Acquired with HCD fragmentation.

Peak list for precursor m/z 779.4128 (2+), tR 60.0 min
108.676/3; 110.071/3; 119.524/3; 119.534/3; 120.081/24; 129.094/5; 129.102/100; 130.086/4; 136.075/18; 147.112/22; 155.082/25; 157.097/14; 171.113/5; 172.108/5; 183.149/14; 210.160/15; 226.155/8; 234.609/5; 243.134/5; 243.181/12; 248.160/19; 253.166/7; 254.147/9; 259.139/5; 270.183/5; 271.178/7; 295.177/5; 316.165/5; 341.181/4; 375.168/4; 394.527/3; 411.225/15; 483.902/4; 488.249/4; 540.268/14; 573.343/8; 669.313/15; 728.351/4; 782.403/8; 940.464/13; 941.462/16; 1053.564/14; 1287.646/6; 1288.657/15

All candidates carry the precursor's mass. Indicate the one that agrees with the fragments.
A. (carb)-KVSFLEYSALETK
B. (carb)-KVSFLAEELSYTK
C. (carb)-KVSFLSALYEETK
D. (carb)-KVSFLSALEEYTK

D, (carb)-KVSFLSALEEYTK.

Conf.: 0.99
Peak annotations: 120.08 [immonium F]; 129.10 [y1-H2O]; 130.09 [y1-NH3]; 136.08 [immonium Y]; 147.11 [y1]; 172.11 [b1]; 243.13 [internal LE]; 243.18 [a2]; 248.16 [y2]; 253.17 [b2-H2O]; 254.15 [b2-NH3]; 271.18 [b2]; 341.18 [b3-NH3]; 411.23 [y3]; 488.25 [b4-NH3]; 540.27 [y4]; 669.31 [y5]; 782.40 [y6]; 940.46 [y8]; 1053.56 [y9]; 1287.65 [y11]